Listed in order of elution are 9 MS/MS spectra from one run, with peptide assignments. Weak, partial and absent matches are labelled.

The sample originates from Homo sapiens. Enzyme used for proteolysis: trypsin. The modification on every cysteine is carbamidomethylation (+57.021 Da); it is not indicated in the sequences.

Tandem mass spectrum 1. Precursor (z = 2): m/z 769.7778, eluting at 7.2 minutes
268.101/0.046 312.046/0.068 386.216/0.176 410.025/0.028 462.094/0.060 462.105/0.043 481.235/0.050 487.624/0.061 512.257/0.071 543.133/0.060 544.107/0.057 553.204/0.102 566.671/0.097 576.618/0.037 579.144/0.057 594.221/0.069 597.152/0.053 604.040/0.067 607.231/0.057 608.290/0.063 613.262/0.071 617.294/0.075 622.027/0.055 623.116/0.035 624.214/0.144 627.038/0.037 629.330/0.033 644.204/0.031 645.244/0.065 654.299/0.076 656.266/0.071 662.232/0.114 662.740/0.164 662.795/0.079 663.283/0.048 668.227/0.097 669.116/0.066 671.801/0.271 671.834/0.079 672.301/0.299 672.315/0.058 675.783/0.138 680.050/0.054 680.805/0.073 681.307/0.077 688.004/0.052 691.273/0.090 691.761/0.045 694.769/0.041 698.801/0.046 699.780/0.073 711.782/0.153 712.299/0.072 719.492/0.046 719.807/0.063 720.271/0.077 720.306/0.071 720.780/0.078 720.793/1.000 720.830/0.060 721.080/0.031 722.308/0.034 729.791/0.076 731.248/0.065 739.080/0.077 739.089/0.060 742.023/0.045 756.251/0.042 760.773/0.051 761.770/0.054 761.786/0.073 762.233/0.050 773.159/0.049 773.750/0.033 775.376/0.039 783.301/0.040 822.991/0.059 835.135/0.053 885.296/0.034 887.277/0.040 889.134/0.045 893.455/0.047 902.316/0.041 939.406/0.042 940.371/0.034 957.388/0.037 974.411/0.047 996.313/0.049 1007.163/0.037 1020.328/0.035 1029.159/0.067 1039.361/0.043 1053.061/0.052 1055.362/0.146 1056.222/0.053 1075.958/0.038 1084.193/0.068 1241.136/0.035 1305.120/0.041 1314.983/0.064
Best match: SQGCS[+79.9663]RETS[+79.9663]PNR
Confidence: possible, 55%
Other contenders: S[+79.9663]QGCSRETS[+79.9663]PNR (possible, 40%)
Source protein: CLIP-associating protein 1 (CLASP1, Q7Z460)
Location: 723-734
Peak assignments, taking the likeliest candidate:
ion	m/z
y3	386.216
y4	553.204
y10²⁺	662.232
y10²⁺ M+1	662.740
prec-H3PO4²⁺	720.793
b6	756.251
prec-H2O²⁺	760.773
y6	783.301
b7	885.296
y7	939.406
b9-H3PO4	1055.362

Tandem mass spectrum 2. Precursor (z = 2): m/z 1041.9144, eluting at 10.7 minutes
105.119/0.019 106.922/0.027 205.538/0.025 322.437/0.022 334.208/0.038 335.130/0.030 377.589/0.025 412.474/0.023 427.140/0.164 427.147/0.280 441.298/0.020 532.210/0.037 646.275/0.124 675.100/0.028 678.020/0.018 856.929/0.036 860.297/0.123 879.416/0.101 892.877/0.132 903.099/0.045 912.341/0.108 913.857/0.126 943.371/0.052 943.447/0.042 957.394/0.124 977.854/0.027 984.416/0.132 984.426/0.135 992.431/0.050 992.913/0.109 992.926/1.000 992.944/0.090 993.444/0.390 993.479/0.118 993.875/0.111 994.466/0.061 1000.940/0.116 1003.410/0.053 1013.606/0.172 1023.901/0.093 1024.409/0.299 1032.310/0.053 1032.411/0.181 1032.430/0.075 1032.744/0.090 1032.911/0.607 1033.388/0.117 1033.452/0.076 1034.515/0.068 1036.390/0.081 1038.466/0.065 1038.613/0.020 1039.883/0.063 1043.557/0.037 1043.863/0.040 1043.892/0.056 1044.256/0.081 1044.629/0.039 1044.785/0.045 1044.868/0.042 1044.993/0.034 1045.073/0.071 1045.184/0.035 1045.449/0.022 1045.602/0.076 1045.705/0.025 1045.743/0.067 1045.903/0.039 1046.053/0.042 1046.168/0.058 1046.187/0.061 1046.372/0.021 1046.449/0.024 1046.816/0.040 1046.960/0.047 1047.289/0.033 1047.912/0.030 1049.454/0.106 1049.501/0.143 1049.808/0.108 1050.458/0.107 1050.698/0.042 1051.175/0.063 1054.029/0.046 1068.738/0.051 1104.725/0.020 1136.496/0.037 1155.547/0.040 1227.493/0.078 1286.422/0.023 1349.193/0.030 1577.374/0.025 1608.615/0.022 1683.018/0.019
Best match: KMSGGS[+79.9663]TMSSGGGNTNNSNSK
Confidence: unlikely, 35%
Other contenders: KMS[+79.9663]GGSTMSSGGGNTNNSNSK (unlikely, 30%); KMSGGST[+79.9663]MSSGGGNTNNSNSK (unlikely, 15%)
Source protein: LIM domain-binding protein 1 (LDB1, Q86U70)
Location: 300-320
Peak assignments, taking the likeliest candidate:
ion	m/z
y6-NH3	646.275
b8	860.297
y19²⁺	912.341
y20²⁺	977.854
y10	992.431
prec-H3PO4²⁺	992.926
y11-NH3	1032.430
prec-H2O²⁺	1032.911
prec-NH3²⁺	1033.388
y11	1049.454
y11 M+1	1050.458
y12	1136.496

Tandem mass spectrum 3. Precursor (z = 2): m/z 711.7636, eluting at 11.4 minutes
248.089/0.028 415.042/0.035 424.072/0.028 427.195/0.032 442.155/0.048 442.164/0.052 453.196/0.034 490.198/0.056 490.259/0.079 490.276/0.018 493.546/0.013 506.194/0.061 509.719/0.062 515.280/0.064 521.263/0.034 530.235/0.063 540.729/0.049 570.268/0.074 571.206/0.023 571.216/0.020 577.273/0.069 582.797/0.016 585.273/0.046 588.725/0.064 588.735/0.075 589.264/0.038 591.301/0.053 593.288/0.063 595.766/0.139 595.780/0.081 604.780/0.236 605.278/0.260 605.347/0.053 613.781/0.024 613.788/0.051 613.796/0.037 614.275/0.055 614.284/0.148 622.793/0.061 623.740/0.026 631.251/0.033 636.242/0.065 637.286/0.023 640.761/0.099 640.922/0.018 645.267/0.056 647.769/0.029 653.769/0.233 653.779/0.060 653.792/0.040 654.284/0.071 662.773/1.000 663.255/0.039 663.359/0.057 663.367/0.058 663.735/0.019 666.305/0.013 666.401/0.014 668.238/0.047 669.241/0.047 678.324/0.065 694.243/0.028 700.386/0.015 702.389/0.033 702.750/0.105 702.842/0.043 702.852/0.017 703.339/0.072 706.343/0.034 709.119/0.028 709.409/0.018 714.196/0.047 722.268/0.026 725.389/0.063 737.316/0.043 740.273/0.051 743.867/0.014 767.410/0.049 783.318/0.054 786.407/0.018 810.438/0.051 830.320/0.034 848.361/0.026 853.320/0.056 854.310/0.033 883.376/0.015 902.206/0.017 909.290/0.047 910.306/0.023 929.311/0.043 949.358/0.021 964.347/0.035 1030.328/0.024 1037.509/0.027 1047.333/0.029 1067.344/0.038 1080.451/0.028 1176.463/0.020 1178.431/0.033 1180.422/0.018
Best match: SCGHQTS[+79.9663]ASS[+79.9663]LK
Confidence: possible, 60%
Other contenders: SCGHQTS[+79.9663]AS[+79.9663]SLK (unlikely, 15%); SCGHQT[+79.9663]SASS[+79.9663]LK (unlikely, 10%); SCGHQTSAS[+79.9663]S[+79.9663]LK (unlikely, 5%)
Source protein: Ras-related GTP-binding protein C (RRAGC, Q9HB90)
Location: 376-387
Peak assignments, taking the likeliest candidate:
ion	m/z
y3	427.195
b4	442.155
y5	585.273
y6-H3PO4	654.284
prec-H3PO4²⁺	662.773
y11²⁺	668.238
prec-H2O²⁺	702.750
b7-H3PO4	740.273
y7	853.320
y8-H3PO4	883.376
b8	909.290
y8-NH3	964.347
b11-H3PO4	1178.431

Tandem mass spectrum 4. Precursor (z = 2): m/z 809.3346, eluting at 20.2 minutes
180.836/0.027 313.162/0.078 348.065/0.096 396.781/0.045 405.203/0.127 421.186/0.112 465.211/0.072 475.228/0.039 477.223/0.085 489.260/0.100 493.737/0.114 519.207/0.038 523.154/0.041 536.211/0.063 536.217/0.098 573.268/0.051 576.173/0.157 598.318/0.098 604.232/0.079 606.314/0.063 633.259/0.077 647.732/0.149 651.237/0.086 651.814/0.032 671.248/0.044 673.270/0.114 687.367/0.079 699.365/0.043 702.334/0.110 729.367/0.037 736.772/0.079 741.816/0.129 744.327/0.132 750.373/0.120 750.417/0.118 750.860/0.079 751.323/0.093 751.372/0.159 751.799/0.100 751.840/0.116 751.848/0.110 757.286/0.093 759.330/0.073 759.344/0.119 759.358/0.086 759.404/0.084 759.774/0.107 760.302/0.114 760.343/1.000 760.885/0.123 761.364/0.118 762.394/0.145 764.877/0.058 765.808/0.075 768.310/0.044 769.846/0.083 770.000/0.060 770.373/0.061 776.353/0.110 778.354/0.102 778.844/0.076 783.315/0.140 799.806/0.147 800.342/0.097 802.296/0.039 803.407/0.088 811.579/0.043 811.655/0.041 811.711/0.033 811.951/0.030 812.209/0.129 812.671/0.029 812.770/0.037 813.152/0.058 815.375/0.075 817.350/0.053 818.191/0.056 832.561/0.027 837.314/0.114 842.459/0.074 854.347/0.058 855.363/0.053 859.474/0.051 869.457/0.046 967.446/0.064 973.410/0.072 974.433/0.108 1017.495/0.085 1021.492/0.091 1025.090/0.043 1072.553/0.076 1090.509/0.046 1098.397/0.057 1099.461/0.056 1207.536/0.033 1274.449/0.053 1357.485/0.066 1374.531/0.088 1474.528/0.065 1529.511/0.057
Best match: RSS[+79.9663]ENLSLDDCNK
Confidence: possible, 60%
Other contenders: RS[+79.9663]SENLSLDDCNK (unlikely, 25%); RSSENLS[+79.9663]LDDCNK (unlikely, 10%)
Source protein: MAP7 domain-containing protein 2 (MAP7D2, Q96T17)
Location: 701-713
Peak assignments, taking the likeliest candidate:
ion	m/z
b3-H3PO4	313.162
y3	421.186
b4-NH3	523.154
y4	536.211
y5	651.237
prec-H3PO4²⁺	760.343
prec-H2O²⁺	800.342
b7-NH3	837.314
b7	854.347
b8-H3PO4	869.457
y10	1207.536
b11	1357.485
y11	1374.531

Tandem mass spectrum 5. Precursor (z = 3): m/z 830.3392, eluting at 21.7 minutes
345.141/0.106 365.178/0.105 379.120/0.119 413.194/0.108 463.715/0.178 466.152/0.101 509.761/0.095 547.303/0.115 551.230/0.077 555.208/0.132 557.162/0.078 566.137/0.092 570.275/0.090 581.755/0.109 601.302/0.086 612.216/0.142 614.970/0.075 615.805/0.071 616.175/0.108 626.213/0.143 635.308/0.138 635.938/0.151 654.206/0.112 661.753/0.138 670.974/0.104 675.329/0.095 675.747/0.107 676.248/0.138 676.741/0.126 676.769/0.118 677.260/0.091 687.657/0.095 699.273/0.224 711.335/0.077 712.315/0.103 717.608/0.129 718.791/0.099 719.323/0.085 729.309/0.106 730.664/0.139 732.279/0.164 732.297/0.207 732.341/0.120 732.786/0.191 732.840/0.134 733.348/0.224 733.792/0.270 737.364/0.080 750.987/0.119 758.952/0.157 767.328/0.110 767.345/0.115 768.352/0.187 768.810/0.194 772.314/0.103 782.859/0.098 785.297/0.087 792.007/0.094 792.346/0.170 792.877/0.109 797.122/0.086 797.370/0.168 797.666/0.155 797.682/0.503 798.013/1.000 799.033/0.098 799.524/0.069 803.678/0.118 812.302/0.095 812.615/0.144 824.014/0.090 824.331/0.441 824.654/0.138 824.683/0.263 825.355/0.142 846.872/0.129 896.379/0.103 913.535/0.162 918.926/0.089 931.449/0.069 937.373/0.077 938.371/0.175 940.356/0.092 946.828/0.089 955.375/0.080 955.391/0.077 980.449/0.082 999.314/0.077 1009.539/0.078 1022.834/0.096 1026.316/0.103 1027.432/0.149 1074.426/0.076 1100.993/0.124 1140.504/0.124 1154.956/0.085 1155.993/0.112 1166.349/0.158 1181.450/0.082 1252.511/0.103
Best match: [-17.0265]-QESCS[+79.9663]PHHPQVLAQQGSGSS[+79.9663]PK
Confidence: possible, 60%
Other contenders: [-17.0265]-QESCS[+79.9663]PHHPQVLAQQGSGS[+79.9663]SPK (unlikely, 15%); [-17.0265]-QESCS[+79.9663]PHHPQVLAQQGS[+79.9663]GSSPK (unlikely, 10%); [-17.0265]-QES[+79.9663]CSPHHPQVLAQQGSGSS[+79.9663]PK (unlikely, 5%)
Source protein: Zinc finger protein 687 (ZNF687, Q8N1G0)
Location: 223-244
Peak assignments, taking the likeliest candidate:
ion	m/z
y8-H3PO4²⁺	365.178
y5	555.208
b5-H3PO4	557.162
y7-H3PO4	601.302
b10²⁺	626.213
b6-H3PO4	654.206
b11²⁺	675.747
b11²⁺ M+1	676.248
y7	699.273
b12²⁺	732.297
y14²⁺	732.341
y14²⁺ M+1	732.840
y14²⁺ M+2	733.348
b14-H3PO4²⁺	782.859
prec-H3PO4³⁺	797.682
prec-H3PO4³⁺ M+1	798.013
prec-H2O³⁺	824.331
prec-NH3³⁺	824.654
b15-H3PO4²⁺	846.872
b17-H3PO4²⁺	918.926
y9-H2O	937.373
y9-NH3	938.371
y9	955.391
b8	1026.316
b20-H3PO4²⁺	1074.426
y21-H3PO4²⁺	1140.504
b11-H3PO4	1252.511

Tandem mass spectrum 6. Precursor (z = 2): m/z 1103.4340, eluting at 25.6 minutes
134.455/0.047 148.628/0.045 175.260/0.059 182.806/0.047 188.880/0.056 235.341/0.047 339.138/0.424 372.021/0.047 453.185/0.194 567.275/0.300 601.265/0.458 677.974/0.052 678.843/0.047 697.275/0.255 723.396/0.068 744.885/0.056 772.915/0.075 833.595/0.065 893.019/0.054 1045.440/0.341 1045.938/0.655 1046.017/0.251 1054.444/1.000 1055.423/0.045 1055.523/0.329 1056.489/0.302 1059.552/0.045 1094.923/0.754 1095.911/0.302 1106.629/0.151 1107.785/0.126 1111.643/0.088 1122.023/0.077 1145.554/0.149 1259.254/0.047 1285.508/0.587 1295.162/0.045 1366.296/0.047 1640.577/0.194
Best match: HNSNITSS[+79.9663]PLSGDENNMT[+79.9663]K
Confidence: unlikely, 25%
Other contenders: HNSNITSS[+79.9663]PLS[+79.9663]GDENNMTK (unlikely, 20%)
Peak assignments, taking the likeliest candidate:
ion	m/z
b3	339.138
b4	453.185
prec-H3PO4²⁺	1054.444
prec-NH3²⁺	1094.923
y11	1285.508
y14	1640.577

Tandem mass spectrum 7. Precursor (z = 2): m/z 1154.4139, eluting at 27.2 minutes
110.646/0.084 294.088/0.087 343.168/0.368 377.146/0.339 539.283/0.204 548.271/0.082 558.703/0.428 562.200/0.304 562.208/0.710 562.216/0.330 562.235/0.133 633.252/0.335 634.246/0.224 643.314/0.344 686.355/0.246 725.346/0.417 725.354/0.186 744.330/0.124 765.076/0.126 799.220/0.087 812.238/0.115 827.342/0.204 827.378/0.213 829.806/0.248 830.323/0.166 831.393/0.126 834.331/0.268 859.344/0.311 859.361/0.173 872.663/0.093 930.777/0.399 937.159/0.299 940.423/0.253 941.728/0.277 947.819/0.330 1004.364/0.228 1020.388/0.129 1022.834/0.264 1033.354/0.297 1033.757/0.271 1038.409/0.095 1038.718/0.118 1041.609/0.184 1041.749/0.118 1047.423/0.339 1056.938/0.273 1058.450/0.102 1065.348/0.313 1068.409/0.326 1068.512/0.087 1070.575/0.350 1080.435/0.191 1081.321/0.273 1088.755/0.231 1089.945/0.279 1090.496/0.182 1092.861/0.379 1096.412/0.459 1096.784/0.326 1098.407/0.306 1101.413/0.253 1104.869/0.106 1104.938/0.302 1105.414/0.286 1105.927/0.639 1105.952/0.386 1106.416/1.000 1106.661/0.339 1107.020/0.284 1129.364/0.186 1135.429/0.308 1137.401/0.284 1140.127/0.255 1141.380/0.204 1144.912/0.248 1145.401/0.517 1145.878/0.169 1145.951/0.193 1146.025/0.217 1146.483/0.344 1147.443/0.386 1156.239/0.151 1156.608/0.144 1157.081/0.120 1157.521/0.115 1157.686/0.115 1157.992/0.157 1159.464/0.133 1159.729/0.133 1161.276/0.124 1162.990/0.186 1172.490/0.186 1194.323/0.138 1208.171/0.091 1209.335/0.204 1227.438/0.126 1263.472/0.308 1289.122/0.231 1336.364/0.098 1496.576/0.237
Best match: LEGDS[+79.9663]DDLLEDS[+79.9663]DSEEHSR
Confidence: probable, 90%
Explained intensity: 11%
Bond coverage: 6 of 18
Source protein: Dual E2 ubiquitin-conjugating enzyme/E3 ubiquitin-protein ligase BIRC6 (BIRC6, Q9NR09)
Location: 469-487
Peak assignments:
ion	m/z
y6	744.330
b7	812.238
b8-H3PO4	827.342
y7	859.361
b9-H3PO4	940.423
b9-H2O	1020.388
y17²⁺	1033.354
b9	1038.409
prec-H3PO4²⁺	1105.414
y9	1141.380
prec-H2O²⁺	1145.401
y12	1496.576

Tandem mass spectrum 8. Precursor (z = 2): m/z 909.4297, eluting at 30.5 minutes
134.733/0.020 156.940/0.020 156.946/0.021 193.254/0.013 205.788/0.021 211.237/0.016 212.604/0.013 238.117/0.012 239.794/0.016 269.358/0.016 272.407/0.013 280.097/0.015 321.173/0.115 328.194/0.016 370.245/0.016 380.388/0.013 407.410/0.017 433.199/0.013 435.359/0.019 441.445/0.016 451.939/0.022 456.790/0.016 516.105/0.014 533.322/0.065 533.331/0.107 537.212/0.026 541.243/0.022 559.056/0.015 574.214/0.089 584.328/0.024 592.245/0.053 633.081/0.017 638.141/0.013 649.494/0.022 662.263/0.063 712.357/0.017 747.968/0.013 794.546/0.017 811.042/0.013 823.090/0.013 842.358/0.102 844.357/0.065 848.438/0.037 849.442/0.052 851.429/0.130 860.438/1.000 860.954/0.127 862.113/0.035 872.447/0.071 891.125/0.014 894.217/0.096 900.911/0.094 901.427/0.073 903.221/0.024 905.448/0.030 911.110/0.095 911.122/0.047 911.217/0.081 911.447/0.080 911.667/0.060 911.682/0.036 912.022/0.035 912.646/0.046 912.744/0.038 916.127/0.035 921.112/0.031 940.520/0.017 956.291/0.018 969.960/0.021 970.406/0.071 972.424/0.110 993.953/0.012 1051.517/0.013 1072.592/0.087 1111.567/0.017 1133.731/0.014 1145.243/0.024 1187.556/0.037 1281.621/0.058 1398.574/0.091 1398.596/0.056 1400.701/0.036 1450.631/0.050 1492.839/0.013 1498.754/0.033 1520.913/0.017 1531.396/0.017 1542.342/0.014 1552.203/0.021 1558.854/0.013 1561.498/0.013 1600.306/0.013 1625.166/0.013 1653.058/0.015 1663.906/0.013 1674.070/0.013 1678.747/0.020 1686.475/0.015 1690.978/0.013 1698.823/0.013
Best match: RVNS[+79.9663]SAFQEADIVSSK
Confidence: probable, 85%
Explained intensity: 39%
Bond coverage: 6 of 15
Source protein: Protocadherin-10 (PCDH10, Q9P2E7)
Location: 894-909
Peak assignments:
ion	m/z
y3	321.173
y5	533.331
b4	537.212
b7	842.358
y8	848.438
prec-H3PO4²⁺	860.438
b8-H3PO4	872.447
prec-NH3²⁺	900.911
b8	970.406
b11-H3PO4	1187.556
y12	1281.621
b12	1398.596

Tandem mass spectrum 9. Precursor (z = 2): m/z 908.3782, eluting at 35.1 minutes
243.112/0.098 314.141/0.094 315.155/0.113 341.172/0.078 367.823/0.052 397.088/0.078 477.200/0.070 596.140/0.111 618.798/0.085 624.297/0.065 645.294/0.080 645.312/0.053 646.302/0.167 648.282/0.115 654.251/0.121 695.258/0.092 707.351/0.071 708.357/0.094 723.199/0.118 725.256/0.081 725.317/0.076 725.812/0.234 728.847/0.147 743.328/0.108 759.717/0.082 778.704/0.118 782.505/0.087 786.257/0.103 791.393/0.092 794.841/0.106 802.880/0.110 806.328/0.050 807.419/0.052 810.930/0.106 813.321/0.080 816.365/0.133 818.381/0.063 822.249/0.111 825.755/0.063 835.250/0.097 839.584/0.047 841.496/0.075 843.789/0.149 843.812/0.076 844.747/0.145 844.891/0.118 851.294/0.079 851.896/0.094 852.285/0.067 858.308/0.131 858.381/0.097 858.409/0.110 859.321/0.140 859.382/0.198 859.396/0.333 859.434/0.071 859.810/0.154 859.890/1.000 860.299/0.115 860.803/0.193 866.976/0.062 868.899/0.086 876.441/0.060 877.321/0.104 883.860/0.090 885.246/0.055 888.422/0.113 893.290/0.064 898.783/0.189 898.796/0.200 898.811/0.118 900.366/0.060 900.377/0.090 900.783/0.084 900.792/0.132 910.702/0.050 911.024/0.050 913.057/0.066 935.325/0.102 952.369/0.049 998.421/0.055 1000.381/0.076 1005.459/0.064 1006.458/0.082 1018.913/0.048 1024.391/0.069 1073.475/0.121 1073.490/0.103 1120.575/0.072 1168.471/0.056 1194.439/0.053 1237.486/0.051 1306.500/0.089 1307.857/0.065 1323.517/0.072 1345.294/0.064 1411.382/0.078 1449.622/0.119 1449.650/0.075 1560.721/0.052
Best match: KAS[+79.9663]PPSGLWS[+79.9663]PAYASH
Confidence: likely, 75%
Other contenders: KAS[+79.9663]PPSGLWSPAY[+79.9663]ASH (unlikely, 10%); KASPPS[+79.9663]GLWS[+79.9663]PAYASH (unlikely, 5%)
Source protein: Nuclear pore membrane glycoprotein 210 (NUP210, Q8TEM1)
Location: 1872-1887
Peak assignments, taking the likeliest candidate:
ion	m/z
y2	243.112
y3	314.141
y6	645.294
b6	648.282
y13²⁺	725.317
b8	818.381
prec-H3PO4²⁺	859.396
b10-H3PO4	1073.475
y10	1168.471
y11-H2O	1237.486
y13	1449.622